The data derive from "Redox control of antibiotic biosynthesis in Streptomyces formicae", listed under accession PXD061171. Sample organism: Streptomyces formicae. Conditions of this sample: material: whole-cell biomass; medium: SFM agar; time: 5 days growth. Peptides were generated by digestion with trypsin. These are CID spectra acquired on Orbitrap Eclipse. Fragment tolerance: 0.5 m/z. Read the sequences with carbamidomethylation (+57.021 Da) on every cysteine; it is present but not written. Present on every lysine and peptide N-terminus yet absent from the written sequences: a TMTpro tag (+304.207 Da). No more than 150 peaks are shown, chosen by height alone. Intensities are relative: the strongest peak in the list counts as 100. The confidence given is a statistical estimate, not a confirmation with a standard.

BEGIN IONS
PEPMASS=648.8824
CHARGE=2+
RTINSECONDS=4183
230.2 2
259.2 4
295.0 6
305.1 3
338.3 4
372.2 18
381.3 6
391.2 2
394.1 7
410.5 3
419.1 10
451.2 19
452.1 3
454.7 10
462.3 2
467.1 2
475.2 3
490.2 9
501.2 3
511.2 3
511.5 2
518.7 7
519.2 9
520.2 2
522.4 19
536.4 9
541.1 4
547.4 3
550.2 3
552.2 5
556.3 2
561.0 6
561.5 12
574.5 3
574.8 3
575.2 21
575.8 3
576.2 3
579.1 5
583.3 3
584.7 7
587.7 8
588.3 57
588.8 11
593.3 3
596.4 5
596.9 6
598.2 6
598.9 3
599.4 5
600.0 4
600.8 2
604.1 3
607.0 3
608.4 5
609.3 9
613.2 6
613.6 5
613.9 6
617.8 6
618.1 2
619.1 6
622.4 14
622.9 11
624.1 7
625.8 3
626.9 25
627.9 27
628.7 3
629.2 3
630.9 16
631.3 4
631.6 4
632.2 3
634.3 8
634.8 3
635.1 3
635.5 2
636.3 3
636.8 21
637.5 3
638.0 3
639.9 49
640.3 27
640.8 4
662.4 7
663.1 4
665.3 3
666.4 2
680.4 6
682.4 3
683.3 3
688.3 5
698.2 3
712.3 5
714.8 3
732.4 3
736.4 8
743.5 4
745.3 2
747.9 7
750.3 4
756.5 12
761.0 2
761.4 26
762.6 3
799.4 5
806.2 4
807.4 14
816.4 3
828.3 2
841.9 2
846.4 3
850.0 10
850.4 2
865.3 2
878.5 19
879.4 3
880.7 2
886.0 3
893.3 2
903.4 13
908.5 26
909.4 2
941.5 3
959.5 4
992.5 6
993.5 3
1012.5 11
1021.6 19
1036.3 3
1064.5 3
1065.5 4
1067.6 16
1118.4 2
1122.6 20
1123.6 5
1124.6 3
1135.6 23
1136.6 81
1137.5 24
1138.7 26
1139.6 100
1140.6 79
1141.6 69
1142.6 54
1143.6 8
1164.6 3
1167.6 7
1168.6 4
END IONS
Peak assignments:
  639.9 prec-H2O^2
  908.5 b6
  761.4 b5
  1122.6 b8
  878.5 y8
  1021.6 b7
  372.2 y3-NH3
  807.4 y7
  419.1 b1
  490.2 b2
  536.4 y4
  736.4 y6
  662.4 b4
  1123.6 b8 isotope
  762.6 b5 isotope
  879.4 y8 isotope
  462.3 a2
  391.2 a1
  909.4 b6 isotope
Interpretation: NAATVFLTR (high)
Molecular formula: C52[13C]7H98N14[15N]2O16
Share of listed intensity explained: 17%
Cleavages seen: 8 of 8
Observed mass: 1295.750 Da
Residues whose order the peaks leave open: none